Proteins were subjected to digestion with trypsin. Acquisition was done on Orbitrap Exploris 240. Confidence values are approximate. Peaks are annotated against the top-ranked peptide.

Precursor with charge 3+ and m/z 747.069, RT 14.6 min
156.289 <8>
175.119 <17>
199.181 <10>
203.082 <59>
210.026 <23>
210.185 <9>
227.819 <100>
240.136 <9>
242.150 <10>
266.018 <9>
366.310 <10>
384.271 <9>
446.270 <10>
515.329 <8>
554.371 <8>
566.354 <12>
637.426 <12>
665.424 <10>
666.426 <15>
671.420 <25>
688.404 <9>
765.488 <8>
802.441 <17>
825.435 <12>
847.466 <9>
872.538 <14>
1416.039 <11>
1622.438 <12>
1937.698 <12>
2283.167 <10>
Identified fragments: 175.119 is y1; 242.150 is b3; 446.270 is y4; 688.404 is y6; 802.441 is y7
Assignment: GIAADLILVDADAAQNLESALR
Estimated confidence: 0.60
Alternative assignments: nothing close
Measured neutral mass: 2238.185 Da